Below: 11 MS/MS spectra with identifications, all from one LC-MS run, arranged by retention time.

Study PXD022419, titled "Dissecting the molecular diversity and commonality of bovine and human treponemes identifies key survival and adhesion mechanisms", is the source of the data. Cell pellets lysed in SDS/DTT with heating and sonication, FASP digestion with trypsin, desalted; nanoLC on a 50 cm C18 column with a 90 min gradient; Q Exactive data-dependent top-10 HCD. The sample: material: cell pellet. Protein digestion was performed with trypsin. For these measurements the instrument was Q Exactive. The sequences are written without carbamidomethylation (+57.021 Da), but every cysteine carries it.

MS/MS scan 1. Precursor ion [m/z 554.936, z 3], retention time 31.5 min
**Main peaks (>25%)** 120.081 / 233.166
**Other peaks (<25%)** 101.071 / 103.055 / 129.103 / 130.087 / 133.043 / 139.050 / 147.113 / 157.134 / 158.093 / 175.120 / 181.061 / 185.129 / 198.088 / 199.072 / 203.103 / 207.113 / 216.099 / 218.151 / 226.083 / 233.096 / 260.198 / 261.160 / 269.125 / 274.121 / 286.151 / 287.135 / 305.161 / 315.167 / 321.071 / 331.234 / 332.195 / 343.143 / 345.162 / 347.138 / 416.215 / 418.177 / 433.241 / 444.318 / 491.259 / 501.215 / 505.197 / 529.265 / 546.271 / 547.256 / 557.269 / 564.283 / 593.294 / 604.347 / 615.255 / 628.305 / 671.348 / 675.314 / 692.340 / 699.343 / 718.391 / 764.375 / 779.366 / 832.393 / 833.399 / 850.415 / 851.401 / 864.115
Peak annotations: imm(Q) (101.071) | y4 (491.259) | b7 (699.343) | b2-NH3 (269.125) | b5 (557.269) | y1 (175.120) | b6 (628.305) | a7 (671.348) | y1-NH3 (158.093) | y5 (604.347) | y6 (718.391) | b2 (286.151)
ID: REAAEAAMDNISTQR (very likely)
Another precursor seems to contribute: FIASQMTNAK [z=2] - y1 (147.113) | y2 (218.151) | b2 (261.160) | y3 (332.195) | y4 (433.241) | y5 (564.283) | y6 (692.340) | y8 (850.415)

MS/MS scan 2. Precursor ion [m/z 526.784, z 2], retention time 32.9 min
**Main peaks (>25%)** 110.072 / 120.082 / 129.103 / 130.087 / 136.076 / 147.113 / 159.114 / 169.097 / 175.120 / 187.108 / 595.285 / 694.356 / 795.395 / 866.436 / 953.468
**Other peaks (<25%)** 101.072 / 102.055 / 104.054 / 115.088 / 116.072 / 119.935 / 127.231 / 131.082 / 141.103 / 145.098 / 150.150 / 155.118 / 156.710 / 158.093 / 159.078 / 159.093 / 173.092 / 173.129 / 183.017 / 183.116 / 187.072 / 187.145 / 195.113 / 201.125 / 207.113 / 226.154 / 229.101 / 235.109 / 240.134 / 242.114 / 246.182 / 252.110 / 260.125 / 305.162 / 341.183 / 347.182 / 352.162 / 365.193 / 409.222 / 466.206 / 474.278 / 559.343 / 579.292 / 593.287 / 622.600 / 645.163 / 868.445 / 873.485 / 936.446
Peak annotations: y1-H2O (129.103) | imm(H) (110.072) | a2 (187.108) | y1 (147.113) | y1-NH3 (130.087) | b3 (352.162) | b5 (579.292) | y2 (246.182) | y4 (474.278) | int. HNI (365.193) | b4 (466.206) | imm(M) (104.054)
ID: DVHNIPMVK (very likely)
Another precursor seems to contribute: VSATVGESFR [z=2] - y1 (175.120) | y3 (409.222) | y5 (595.285) | y6 (694.356) | y8 (866.436) | y9 (953.468)

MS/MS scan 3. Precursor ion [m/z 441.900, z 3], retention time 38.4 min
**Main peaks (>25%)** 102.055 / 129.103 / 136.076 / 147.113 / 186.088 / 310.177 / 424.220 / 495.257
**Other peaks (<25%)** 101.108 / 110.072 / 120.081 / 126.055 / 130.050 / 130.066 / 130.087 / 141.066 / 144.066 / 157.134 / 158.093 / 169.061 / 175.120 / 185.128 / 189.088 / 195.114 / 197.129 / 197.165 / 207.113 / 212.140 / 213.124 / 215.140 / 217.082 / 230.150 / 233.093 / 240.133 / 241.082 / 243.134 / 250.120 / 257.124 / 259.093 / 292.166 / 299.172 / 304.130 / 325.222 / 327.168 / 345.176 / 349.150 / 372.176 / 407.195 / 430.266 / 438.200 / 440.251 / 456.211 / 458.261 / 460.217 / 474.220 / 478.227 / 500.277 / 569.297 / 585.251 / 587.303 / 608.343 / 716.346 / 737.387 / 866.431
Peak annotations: y1-H2O (129.103) | y4 (495.257) | imm(Y) (136.076) | y2 (310.177) | y1 (147.113) | int. AN (186.088) | imm(E) (102.055) | y3 (424.220) | y1-NH3 (130.087) | y3-NH3 (407.195) | b4-H2O (440.251) | a2 (189.088) | y5 (608.343) | b4 (458.261) | b3-H2O (327.168) | b5 (587.303) | int. IE-CO (215.140) | y2-H2O (292.166) | b6 (716.346) | int. IE (243.134) | y4-NH3 (478.227) | int. IAN (299.172) | int. IA (185.128) | int. TK-H2O (212.140) | b3 (345.176) | int. EE (259.093) | int. AN-CO (158.093) | int. TK (230.150) | int. EE-H2O (241.082) | int. IA-CO (157.134) | y7 (866.431) | int. ANY (349.150) | b5-H2O (569.297) | b2 (217.082) | int. IEE (372.176) | a4 (430.266) | imm(K) (101.108) | y6 (737.387)
ID: DTKIEEIANYK (near certain)

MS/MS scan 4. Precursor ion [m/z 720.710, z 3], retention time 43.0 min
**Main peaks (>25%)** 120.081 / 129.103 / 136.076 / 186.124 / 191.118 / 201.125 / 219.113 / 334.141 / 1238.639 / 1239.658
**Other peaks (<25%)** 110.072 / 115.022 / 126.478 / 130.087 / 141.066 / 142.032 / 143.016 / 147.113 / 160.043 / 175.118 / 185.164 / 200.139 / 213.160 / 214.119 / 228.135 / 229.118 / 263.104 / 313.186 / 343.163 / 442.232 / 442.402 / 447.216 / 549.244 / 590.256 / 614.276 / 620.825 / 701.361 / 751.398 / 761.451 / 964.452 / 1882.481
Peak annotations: imm(F) (120.081) | y12 (1238.639) | a2 (191.118) | y1-H2O (129.103) | b3 (334.141) | imm(Y) (136.076) | b2 (219.113) | int. DL-CO (201.125) | int. NV-CO (186.124) | int. FD (263.104) | y1 (147.113) | int. NV (214.119) | y1-NH3 (130.087) | int. DLN (343.163) | int. LN (228.135) | y8 (761.451) | int. DL (229.118) | int. NVV (313.186) | y13²⁺ (701.361) | int. PENHA (549.244) | int. AK (200.139) | int. DLNV (442.232) | imm(H) (110.072)
ID: AFDLNVVYPENHAATTAAKK (very likely)

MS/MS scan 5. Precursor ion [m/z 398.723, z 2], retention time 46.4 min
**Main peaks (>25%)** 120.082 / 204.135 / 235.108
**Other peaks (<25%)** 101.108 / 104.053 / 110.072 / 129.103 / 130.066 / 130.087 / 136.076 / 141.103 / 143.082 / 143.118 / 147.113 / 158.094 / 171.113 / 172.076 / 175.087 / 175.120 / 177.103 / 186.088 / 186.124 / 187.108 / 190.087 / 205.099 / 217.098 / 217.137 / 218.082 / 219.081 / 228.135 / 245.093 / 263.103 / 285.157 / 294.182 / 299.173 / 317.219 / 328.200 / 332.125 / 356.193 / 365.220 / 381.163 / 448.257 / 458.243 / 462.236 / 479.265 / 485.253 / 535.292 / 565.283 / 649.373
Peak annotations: imm(F) (120.082) | y1-H2O (129.103) | y1 (147.113) | y1-NH3 (130.087) | b2 (205.099) | y2 (294.182) | int. GLN (285.157) | y6 (649.373) | int. GLNA (356.193) | a2 (177.103) | y4 (479.265) | y3 (365.220) | int. LNA (299.173) | y4-NH3 (462.236) | b5-H2O (485.253) | imm(K) (101.108)
ID: FGLNAFK (near certain)

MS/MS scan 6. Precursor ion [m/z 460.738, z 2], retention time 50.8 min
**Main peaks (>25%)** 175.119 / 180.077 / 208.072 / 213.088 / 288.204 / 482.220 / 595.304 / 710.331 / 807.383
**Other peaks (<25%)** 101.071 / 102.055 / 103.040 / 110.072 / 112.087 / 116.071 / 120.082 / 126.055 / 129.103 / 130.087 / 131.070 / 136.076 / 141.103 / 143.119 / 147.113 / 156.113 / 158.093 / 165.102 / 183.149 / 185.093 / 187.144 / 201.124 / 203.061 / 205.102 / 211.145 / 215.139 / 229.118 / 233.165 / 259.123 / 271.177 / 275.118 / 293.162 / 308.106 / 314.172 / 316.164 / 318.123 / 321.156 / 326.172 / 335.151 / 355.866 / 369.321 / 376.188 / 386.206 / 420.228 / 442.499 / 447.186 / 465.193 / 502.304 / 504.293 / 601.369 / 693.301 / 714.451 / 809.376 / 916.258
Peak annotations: y5 (710.331) | y4 (595.304) | y6 (807.383) | int. PD (213.088) | y3 (482.220) | y1 (175.119) | int. PD-CO (185.093) | imm(F) (120.082) | y2-NH3 (318.123) | b3 (326.172) | y3-NH3 (465.193) | y1-NH3 (158.093) | y2 (335.151) | a2 (183.149) | int. DI-CO (201.124) | int. DI (229.118) | int. FC (308.106) | imm(R-NH3) (112.087) | y5-NH3 (693.301) | int. DIF (376.188) | b2 (211.145)
ID: IPDIFCR (near certain)

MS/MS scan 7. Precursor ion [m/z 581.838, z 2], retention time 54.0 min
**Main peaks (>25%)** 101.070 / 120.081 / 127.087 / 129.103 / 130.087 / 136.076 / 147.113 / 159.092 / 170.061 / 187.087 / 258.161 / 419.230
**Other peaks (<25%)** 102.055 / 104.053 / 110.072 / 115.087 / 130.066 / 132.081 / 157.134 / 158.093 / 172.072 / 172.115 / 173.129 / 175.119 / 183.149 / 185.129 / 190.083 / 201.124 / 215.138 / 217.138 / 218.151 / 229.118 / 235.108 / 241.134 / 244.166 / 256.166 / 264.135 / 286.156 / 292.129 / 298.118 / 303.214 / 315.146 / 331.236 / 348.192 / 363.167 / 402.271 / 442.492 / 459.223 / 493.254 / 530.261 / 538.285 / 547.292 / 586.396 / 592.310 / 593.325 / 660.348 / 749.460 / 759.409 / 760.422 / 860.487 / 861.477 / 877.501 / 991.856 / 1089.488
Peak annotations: y1-H2O (129.103) | imm(W) (159.092) | y1 (147.113) | a2 (258.161) | imm(Y) (136.076) | y1-NH3 (130.087) | imm(Q) (101.070) | int. YAIA (419.230) | y4 (402.271) | int. QYA (363.167) | y2 (218.151) | y7 (749.460) | b2 (286.156) | y2-NH3 (201.124) | y8-NH3 (860.487) | int. YAI (348.192) | int. AIA (256.166) | y6 (586.396) | y3 (331.236)
ID: VWQYAIAIAK (near certain)

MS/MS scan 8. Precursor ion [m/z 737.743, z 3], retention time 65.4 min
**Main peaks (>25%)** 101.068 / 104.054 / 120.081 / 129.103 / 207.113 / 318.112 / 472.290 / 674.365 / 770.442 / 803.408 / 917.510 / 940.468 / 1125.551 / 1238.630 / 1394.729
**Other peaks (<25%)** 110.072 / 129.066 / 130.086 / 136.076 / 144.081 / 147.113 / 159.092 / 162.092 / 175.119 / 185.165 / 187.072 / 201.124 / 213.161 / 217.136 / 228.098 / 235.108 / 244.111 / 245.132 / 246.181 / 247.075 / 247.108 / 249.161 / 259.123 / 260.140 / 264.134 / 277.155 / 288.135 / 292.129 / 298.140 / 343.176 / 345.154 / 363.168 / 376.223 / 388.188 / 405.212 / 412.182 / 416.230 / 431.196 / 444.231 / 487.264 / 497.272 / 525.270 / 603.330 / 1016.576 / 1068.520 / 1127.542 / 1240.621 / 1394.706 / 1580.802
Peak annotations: a2 (207.113) | imm(F) (120.081) | y7 (770.442) | y1-H2O (129.103) | y8 (917.510) | imm(Y) (136.076) | b3-H2O (345.154) | b2 (235.108) | int. PAEN (412.182) | y1 (147.113) | b3 (363.168) | int. PAENI (525.270) | y2 (246.181) | y9 (1016.576) | int. QYI (405.212) | int. PAE (298.140) | y1-NH3 (130.086) | int. YIV (376.223)
ID: SFQYIVITDKVFPAENIVK (very likely)
Another precursor seems to contribute: ADMLVTWGVLGGAHEAMPTVR [z=3] - y1 (175.119) | b2 (187.072) | b3 (318.112) | b4 (431.196) | y4 (472.290) | y5 (603.330) | y6 (674.365) | y7 (803.408) | y8 (940.468) | y10 (1068.520) | y11 (1125.551) | y12 (1238.630) | y14 (1394.729) | y15 (1580.802)

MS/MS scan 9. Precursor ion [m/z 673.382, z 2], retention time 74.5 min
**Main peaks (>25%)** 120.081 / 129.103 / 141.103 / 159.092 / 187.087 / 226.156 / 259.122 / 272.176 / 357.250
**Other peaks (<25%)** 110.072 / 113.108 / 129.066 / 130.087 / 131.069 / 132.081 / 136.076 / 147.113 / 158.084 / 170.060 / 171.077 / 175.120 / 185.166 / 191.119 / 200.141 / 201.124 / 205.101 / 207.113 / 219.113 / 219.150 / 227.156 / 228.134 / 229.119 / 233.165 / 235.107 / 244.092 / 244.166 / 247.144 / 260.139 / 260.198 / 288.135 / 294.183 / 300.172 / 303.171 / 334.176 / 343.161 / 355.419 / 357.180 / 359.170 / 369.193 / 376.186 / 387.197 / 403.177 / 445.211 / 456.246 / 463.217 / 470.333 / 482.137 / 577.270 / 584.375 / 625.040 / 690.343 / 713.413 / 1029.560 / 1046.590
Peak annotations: y3 (357.250) | imm(W) (159.092) | a2 (272.176) | imm(F) (120.081) | y2 (260.198) | y9 (1046.590) | b2 (300.172) | int. VEN (343.161) | int. SFV (334.176) | y4 (470.333) | int. SFVE (463.217) | y5 (584.375) | y9-NH3 (1029.560) | y6 (713.413) | b3 (387.197) | b3-H2O (369.193) | int. VENL (456.246) | int. FVE (376.186)
ID: IWSFVENLPKL (near certain)

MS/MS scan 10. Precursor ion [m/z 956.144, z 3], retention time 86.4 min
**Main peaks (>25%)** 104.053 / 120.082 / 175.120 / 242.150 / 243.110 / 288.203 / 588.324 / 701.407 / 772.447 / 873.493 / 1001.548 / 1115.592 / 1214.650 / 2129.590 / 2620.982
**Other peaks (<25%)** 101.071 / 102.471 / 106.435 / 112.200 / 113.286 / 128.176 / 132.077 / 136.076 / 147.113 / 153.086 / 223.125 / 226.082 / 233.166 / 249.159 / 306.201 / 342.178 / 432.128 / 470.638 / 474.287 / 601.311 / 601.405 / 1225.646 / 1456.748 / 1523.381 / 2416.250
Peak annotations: y9 (1115.592) | y1 (175.120) | b2 (242.150) | y4 (588.324) | y7 (873.493) | imm(F) (120.082) | y10 (1214.650) | int. NQ (243.110) | imm(M) (104.053) | y2 (288.203) | y6 (772.447) | y5 (701.407) | y8 (1001.548) | imm(Q) (101.071) | int. VNQ (342.178) | y3 (474.287)
ID: IQMFSALEVADMCGVVNQTAINWIR (very likely)

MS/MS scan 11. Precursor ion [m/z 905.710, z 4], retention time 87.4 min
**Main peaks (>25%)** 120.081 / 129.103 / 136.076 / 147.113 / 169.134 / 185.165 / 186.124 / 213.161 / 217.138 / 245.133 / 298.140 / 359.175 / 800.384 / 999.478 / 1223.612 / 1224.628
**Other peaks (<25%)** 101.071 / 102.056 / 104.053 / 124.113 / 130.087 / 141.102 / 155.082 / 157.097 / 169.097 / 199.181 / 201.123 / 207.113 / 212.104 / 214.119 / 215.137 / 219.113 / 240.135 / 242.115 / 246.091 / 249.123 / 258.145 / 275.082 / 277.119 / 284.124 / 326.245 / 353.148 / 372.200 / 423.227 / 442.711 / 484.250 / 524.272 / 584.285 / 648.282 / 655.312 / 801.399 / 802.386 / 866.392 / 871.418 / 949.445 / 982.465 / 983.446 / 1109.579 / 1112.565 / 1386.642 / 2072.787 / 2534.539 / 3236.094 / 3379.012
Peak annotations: imm(F) (120.081) | imm(Y) (136.076) | b2 (213.161) | y1-H2O (129.103) | y1 (147.113) | a2 (185.165) | int. PAE (298.140) | y6 (800.384) | y8 (999.478) | y1-NH3 (130.087) | y11 (1386.642) | b3 (326.245) | int. PA (169.097) | int. TF (249.123) | y9 (1112.565) | int. PA-CO (141.102) | y7 (871.418) | y4 (524.272) | y8-NH3 (982.465) | imm(E) (102.056) | int. FE (277.119) | y3 (423.227) | b9 (1109.579) | imm(Q) (101.071) | int. NC (275.082) | y2-H2O (258.145) | int. NP (212.104) | int. AF (219.113)
ID: VLLYKDTFENPAEVESATLLNCLQAFETFEK (very likely)